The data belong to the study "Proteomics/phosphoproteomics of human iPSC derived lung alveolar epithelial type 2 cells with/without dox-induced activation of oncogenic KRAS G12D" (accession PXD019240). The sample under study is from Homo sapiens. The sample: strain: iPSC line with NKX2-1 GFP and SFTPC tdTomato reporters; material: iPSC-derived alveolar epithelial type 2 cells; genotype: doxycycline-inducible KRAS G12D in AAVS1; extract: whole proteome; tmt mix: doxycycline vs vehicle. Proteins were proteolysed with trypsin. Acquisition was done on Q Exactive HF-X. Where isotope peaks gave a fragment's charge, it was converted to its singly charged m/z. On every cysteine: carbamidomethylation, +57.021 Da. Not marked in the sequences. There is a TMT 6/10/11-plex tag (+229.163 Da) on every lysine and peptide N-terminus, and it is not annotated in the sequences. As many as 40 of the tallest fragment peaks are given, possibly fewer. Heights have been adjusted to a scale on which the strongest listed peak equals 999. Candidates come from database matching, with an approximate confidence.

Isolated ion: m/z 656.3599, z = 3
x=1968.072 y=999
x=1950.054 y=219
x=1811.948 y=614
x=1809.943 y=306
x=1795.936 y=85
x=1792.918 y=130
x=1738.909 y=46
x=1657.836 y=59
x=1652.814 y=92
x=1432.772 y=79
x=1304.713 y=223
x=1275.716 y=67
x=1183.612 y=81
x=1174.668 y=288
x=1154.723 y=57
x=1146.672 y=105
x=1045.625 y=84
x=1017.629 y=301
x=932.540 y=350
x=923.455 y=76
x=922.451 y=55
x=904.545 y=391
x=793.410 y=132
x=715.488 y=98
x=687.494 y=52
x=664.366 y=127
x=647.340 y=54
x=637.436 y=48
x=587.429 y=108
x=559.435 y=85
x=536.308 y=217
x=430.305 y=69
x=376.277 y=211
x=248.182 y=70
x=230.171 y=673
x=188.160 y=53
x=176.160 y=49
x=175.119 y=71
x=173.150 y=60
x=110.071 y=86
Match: KQGCIEEQCK
Probability: 0.99
Modifications: only the fixed ones
Molecular formula: C74[13C]12H146N19[15N]3O25S2
Theoretical neutral mass: 1966.0585 Da
Share of listed intensity explained: 48%
Bond coverage: 8 of 9
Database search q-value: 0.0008
Source protein: Dedicator of cytokinesis protein 11 (DOCK11, Q5JSL3)
Residues: 1875-1884
Organism: Homo sapiens
Observed mass: 1966.058 Da
Residues whose order the peaks leave open: G3-C4
Interpreted peaks: 230.171 is whole tag; 904.545 is a4; 932.540 is b4; 1017.629 is a5; 1174.668 is b6; 536.308 is y2; 376.277 is y1; 793.410 is y4; 664.366 is y3; 587.429 is b1; 1146.672 is a6; 715.488 is b2; 559.435 is a1; 1045.625 is b5; 922.451 is y5; 647.340 is y3-NH3; 687.494 is a2